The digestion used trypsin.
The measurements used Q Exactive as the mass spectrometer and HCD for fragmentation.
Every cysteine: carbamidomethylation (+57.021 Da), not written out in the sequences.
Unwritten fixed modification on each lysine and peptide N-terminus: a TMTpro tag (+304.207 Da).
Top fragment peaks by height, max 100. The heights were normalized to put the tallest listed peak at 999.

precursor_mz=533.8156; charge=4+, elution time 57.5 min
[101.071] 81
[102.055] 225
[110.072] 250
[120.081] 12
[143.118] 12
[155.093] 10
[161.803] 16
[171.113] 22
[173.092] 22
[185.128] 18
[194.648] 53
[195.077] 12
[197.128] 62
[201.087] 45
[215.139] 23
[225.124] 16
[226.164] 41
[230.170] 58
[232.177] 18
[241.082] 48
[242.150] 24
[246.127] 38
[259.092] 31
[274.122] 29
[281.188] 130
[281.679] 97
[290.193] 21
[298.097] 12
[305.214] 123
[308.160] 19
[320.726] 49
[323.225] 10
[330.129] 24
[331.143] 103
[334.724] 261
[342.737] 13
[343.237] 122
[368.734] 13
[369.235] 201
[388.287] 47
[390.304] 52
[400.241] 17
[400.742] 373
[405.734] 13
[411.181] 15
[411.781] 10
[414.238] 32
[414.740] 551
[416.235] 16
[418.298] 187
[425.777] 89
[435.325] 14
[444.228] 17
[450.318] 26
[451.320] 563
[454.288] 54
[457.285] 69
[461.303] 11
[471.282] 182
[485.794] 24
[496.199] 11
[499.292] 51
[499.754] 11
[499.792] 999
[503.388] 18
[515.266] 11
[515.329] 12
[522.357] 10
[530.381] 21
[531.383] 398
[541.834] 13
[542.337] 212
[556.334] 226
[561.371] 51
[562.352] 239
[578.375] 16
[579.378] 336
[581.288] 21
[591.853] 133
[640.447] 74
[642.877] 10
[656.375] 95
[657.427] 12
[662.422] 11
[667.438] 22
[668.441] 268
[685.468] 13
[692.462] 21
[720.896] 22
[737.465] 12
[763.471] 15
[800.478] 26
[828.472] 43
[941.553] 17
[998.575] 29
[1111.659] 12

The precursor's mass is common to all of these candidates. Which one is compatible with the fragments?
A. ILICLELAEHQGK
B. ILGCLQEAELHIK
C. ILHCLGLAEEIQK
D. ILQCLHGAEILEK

Option C: ILHCLGLAEEIQK. Matching b and y ions: 4 for A, 4 for B, 20 for C and 4 for D.

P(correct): 99%
Assigned peaks:
451.320: y1
226.164: y1^2+
579.378: y2
290.193: y2^2+
692.462: y3
418.298: b1
531.383: b2
668.441: b3
334.724: b3^2+
828.472: b4
414.740: b4^2+
941.553: b5
471.282: b5^2+
998.575: b6
499.792: b6^2+
1111.659: b7
556.334: b7^2+
591.853: b8^2+
656.375: b9^2+
720.896: b10^2+
561.371: y2-H2O
562.352: y2-NH3
281.679: y2-NH3^2+
405.734: b4-H2O^2+
390.304: a1
503.388: a2
640.447: a3
800.478: a4
143.118: int(LG-CO)
171.113: int(LG)
173.092: int(AE-CO)
185.128: int(LA)
201.087: int(AE)
241.082: int(EE-H2O)
242.150: int(IQ)
246.127: int(CL-CO)
259.092: int(EE)
274.122: int(CL)
298.097: int(HC)
330.129: int(AEE)
331.143: int(CLG)
411.181: int(LHC)
444.228: int(CLGL)
101.071: immonium Q
102.055: immonium E
110.072: immonium H
305.214: cleaved tag